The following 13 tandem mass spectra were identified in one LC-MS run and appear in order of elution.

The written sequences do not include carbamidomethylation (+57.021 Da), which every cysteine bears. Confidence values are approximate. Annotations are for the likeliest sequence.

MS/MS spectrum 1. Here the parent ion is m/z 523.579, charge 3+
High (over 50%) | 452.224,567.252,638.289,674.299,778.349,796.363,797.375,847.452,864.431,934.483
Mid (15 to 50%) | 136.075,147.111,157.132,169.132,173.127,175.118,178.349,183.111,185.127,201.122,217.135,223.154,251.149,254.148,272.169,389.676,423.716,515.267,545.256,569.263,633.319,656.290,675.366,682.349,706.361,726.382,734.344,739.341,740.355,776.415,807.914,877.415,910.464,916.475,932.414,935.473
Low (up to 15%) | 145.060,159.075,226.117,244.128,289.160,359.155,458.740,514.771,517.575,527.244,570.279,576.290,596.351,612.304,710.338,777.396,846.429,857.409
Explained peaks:
mz,ion
175.118,y1
289.160,y2
452.224,y3
567.252,y4
638.289,y5
739.341,y6
796.363,y7
244.128,b2
359.155,b3
545.256,b5
674.299,b6
778.349,y7-H2O
389.676,y7-H2O++
877.415,y8-H2O
226.117,b2-H2O
527.244,b5-H2O
656.290,b6-H2O
517.575,parent-H2O+++
136.075,Y immonium
Ranking:
  DKDSVEVGTADYNR [0.99]
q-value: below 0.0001
Precursor neutral mass: 1567.715 Da

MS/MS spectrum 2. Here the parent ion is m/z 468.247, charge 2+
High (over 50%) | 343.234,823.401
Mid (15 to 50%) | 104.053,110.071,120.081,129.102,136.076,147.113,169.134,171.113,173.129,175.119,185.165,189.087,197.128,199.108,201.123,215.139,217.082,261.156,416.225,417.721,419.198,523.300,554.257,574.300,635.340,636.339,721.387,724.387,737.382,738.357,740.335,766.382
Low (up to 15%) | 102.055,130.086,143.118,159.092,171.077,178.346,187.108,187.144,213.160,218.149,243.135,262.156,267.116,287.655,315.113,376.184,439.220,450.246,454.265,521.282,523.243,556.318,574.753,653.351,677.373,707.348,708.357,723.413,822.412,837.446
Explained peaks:
mz,ion
147.113,y1
261.156,y2
376.184,y3
636.339,y5
737.382,y6
417.721,y7++
199.108,b2
129.102,y1-H2O
130.086,y1-NH3
171.113,a2
120.081,F immonium
Ranking:
  TPTLFDNK [0.99]
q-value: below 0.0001
Precursor neutral mass: 934.479 Da

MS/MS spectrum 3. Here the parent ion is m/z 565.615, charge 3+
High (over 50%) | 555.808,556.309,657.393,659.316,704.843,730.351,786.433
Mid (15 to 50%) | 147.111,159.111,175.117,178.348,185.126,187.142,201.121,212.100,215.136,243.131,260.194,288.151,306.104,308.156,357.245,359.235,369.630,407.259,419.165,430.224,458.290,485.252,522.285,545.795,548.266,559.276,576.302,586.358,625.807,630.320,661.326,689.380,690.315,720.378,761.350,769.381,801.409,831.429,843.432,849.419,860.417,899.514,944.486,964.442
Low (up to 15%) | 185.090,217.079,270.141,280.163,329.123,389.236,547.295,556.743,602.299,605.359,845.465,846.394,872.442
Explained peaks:
mz,ion
147.111,y1
260.194,y2
357.245,y3
458.290,y4
605.359,y5
720.378,y6
849.419,y7
964.442,y8
630.320,b6
846.394,b8
Ranking:
  AKMEVATDEDFTPIK [0.90]
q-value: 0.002
Precursor neutral mass: 1693.823 Da
Likely co-fragmented peptide: QTIEANLALR, charge 2, m/z 564.82; its peaks: y1 175.117, y3 359.235, y5 586.358, y6 657.393, y7 786.433, y8 899.514

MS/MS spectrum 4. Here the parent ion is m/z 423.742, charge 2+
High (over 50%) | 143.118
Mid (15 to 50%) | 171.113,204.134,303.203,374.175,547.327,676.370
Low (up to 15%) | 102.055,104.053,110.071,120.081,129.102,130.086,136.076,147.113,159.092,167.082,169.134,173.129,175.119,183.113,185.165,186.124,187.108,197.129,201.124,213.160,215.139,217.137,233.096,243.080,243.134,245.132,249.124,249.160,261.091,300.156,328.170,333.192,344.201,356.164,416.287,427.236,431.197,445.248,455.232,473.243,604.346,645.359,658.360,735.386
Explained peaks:
mz,ion
147.113,y1
204.134,y2
303.203,y3
416.287,y4
547.327,y5
676.370,y6
171.113,b2
300.156,b3
431.197,b4
129.102,y1-H2O
130.086,y1-NH3
186.124,y2-H2O
187.108,y2-NH3
658.360,y6-H2O
143.118,a2
185.165,internal LV-CO
213.160,internal LV
215.139,internal LE-CO
217.137,internal ML-CO
233.096,internal EM-CO
243.080,internal EM-H2O
243.134,internal LE
245.132,internal ML
261.091,internal EM
344.201,internal MLV
356.164,internal LEM-H2O
374.175,internal LEM
473.243,internal EMLV
102.055,E immonium
104.053,M immonium
Ranking:
  GLEMLVGK [0.99]
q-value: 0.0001
Precursor neutral mass: 845.469 Da

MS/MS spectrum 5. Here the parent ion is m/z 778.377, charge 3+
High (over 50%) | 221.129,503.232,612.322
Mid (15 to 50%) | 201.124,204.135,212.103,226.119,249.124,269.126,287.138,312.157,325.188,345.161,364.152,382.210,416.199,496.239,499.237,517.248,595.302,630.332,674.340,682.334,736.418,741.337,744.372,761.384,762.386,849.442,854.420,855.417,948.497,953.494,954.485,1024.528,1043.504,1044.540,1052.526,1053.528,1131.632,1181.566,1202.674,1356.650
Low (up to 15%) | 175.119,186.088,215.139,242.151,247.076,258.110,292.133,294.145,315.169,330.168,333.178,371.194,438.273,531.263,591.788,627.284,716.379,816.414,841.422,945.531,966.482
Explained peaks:
mz,ion
204.135,y2
333.178,y3
496.239,y4
627.284,y5
741.337,y6
854.420,y7
953.494,y8
1024.528,y9
744.372,b8
841.422,b9
1052.526,b11
1181.566,b12
315.169,y3-H2O
682.334,b14-NH3++
716.379,a8
1053.528,b11 isotope
Ranking:
  SGSGGLREPPNEQAVLNMYEGK [0.99]
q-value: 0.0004
Organism: Arabidopsis thaliana
Precursor neutral mass: 2332.109 Da

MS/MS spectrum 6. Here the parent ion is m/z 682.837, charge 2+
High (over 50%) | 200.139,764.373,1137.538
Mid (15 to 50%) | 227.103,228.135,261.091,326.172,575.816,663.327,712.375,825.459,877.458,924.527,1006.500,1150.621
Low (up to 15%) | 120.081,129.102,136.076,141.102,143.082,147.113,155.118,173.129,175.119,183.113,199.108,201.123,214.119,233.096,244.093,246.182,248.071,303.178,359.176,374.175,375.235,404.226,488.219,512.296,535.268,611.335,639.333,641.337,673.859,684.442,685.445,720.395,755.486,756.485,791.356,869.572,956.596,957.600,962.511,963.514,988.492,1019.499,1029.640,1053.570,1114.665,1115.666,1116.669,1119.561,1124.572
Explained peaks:
mz,ion
175.119,y1
303.178,y3
404.226,y4
535.268,y5
663.327,y6
764.373,y7
877.458,y8
1006.500,y9
1137.538,y10
228.135,b2
359.176,b3
488.219,b4
374.175,y7-NH3++
988.492,y9-H2O
200.139,a2
233.096,internal MT
261.091,internal ME
Ranking:
  NIMEITQMTGAR [0.99]
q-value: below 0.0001
Precursor neutral mass: 1363.659 Da

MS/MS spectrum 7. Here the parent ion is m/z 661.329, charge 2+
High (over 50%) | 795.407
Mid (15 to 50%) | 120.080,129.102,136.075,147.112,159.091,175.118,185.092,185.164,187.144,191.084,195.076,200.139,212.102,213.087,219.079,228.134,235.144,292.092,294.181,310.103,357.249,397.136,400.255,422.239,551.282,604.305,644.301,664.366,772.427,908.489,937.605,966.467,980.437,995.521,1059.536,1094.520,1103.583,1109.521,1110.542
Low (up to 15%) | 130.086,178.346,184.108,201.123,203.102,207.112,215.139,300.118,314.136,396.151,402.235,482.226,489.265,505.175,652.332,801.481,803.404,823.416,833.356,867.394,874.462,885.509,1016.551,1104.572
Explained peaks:
mz,ion
147.112,y1
294.181,y2
422.239,y3
551.282,y4
664.366,y5
795.407,y6
908.489,y7
995.521,y8
1110.542,y9
604.305,y10++
212.102,b2
129.102,y1-H2O
130.086,y1-NH3
195.076,b2-NH3
310.103,b3-NH3
396.151,b4-H2O
397.136,b4-NH3
184.108,a2
185.092,internal PD-CO
201.123,internal SI
213.087,internal PD
300.118,internal PDS
120.080,F immonium
Ranking:
  NPDSIMLEQFK [0.99]
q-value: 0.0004
Organism: Arabidopsis thaliana
Precursor neutral mass: 1320.643 Da

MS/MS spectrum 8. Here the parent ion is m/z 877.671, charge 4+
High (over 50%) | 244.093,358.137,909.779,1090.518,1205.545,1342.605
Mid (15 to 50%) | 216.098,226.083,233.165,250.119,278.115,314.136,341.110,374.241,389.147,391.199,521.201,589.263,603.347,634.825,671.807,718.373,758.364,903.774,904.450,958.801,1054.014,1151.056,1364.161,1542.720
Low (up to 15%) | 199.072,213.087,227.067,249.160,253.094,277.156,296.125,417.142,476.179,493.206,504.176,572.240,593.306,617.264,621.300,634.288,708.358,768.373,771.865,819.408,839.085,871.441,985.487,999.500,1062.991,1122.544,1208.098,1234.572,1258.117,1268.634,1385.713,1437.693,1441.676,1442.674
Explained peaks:
mz,ion
374.241,y4
603.347,y6
718.373,y7
904.450,y8
1090.518,y10
1205.545,y11
1342.605,y12
671.807,y12++
1441.676,y13
1542.720,y14
771.865,y14++
985.487,y18++
1054.014,y19++
1122.544,y20++
1151.056,y21++
1258.117,y23++
839.085,y23+++
1364.161,y25++
909.779,y25+++
1437.693,y26++
958.801,y26+++
244.093,b2
358.137,b3
521.201,b4
634.288,b5
768.373,b20+++
226.083,b2-H2O
227.067,b2-NH3
341.110,b3-NH3
504.176,b4-NH3
617.264,b5-NH3
216.098,a2
493.206,a4
213.087,internal PD
249.160,internal YL-CO
250.119,internal NY-CO
253.094,internal HD
277.156,internal YL
278.115,internal NY
296.125,internal PDT-H2O
314.136,internal PDT
391.199,internal NYL
621.300,internal PDTIGH
1442.674,y13 isotope
Ranking:
  NENYLFPDTIGHHIQSVTVHDGEWDTQGGIK [0.99]
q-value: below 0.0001
Precursor neutral mass: 3506.655 Da

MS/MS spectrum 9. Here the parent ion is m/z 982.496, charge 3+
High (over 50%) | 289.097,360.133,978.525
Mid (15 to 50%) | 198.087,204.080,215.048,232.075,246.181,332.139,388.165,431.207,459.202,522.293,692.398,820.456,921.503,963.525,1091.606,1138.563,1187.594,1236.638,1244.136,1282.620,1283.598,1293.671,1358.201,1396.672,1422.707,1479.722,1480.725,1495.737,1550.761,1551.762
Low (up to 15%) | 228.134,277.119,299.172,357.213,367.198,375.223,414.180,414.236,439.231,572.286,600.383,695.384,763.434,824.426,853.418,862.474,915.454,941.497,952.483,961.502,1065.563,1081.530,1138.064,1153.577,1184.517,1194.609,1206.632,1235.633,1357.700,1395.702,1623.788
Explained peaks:
mz,ion
246.181,y2
375.223,y3
522.293,y4
692.398,y6
763.434,y7
820.456,y8
921.503,y9
978.525,y10
1091.606,y11
1206.632,y12
1293.671,y13
1422.707,y14
1550.761,y15
1138.064,y21++
1187.594,y22++
1244.136,y23++
1357.700,y26++
232.075,b2
289.097,b3
360.133,b4
459.202,b5
572.286,b6
941.497,b9
1153.577,b11
1282.620,b12
1395.702,b13
357.213,y3-H2O
961.502,y10-NH3
1235.633,y23-NH3++
204.080,a2
332.139,a4
431.207,a5
228.134,internal GAV
277.119,internal FE
299.172,internal GAGL
388.165,internal CGAV
1138.563,y21++ isotope
1358.201,y26++ isotope
1551.762,y15 isotope
Ranking:
  ACGAVIVNRPDELQESDIGTGAGLFEVK [0.99]
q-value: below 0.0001
Precursor neutral mass: 2944.466 Da

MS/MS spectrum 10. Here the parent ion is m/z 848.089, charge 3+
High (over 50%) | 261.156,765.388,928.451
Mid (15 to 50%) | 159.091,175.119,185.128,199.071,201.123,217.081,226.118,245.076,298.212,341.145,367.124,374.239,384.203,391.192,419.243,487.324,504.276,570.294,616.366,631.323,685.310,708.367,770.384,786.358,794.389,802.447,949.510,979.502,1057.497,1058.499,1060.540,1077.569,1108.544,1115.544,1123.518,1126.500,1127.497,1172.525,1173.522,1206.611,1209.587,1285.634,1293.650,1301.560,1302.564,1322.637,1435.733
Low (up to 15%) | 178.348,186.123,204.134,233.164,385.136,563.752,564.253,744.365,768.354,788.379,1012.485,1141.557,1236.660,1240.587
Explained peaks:
mz,ion
175.119,y1
419.243,y3
631.323,y5
794.389,y6
979.502,y8
1108.544,y9
1209.587,y10
1141.557,y19++
261.156,b2
788.379,b6
1123.518,b9
770.384,b6-H2O
233.164,a2
159.091,W immonium
Ranking:
  IFFHGWFMGPLTEGKYPDIMR [0.99]
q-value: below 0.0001
Precursor neutral mass: 2541.245 Da

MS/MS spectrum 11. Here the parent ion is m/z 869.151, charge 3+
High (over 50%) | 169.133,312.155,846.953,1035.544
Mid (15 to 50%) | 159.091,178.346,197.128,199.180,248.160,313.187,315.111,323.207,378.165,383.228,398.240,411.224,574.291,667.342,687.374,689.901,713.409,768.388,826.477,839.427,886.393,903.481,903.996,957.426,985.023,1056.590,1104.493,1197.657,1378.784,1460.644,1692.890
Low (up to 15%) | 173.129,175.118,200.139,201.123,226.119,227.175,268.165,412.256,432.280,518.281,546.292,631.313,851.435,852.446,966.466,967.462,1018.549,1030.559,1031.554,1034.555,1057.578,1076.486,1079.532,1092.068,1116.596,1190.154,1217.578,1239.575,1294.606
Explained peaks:
mz,ion
248.160,y2
432.280,y4
1056.590,y10
1378.784,y13
689.901,y13++
1692.890,y16
846.953,y16++
903.481,y17++
985.023,y18++
1034.555,y19++
1092.068,y20++
227.175,b2
199.180,a2
268.165,internal LPG
312.155,internal PVD
315.111,internal PGC
323.207,internal PPK
378.165,internal DVY
411.224,internal PVDV
Ranking:
  LIPVDVYLPGCPPKPEAVIDAITK [0.90]
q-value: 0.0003
Organism: Arabidopsis thaliana
Precursor neutral mass: 2604.431 Da

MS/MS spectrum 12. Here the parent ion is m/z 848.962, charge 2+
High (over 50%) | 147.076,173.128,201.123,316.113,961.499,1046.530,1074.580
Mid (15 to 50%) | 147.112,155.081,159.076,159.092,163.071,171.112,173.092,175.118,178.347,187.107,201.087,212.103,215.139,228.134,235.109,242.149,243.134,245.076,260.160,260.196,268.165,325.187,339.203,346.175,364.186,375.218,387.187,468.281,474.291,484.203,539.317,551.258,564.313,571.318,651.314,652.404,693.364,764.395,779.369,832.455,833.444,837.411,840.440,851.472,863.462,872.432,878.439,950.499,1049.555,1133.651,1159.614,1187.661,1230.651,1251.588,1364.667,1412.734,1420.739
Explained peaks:
mz,ion
147.112,y1
1133.651,y11
201.123,b2
364.186,b3
346.175,b3-H2O
173.128,a2
840.440,parent-NH3++
Ranking:
  SIYAEGTVDAVLFLAK [0.90]
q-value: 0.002
Precursor neutral mass: 1695.909 Da

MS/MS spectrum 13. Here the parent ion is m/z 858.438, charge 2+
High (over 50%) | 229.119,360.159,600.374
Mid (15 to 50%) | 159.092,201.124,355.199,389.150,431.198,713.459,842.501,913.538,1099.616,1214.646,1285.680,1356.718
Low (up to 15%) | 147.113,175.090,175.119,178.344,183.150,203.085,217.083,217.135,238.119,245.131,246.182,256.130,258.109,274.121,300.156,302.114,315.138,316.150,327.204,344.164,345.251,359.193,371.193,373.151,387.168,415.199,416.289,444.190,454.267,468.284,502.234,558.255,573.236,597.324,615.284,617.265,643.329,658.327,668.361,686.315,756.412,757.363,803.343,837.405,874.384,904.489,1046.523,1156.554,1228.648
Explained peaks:
mz,ion
147.113,y1
246.182,y2
345.251,y3
416.289,y4
600.374,y6
713.459,y7
842.501,y8
913.538,y9
1099.616,y10
1214.646,y11
1285.680,y12
1356.718,y13
229.119,b2
360.159,b3
431.198,b4
502.234,b5
617.265,b6
803.343,b7
874.384,b8
201.124,a2
175.090,internal MA-CO
203.085,internal MA
238.119,internal PSA-H2O
245.131,internal LM
256.130,internal PSA
258.109,internal AAD
274.121,internal MAA
302.114,internal DW
355.199,internal PSAV
373.151,internal ADW
387.168,internal WAE
389.150,internal MAAD
444.190,internal AADW
454.267,internal PSAVV
159.092,W immonium
Ranking:
  DLMAADWAELPSAVVK [0.99]
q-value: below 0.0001
Precursor neutral mass: 1714.861 Da

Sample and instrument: Source organism: Arabidopsis thaliana. Conditions of this sample: material: whole seedlings; time: 11 days old. Proteolysis was carried out with trypsin. For these measurements the instrument was Orbitrap Fusion Lumos and fragmentation was done by HCD.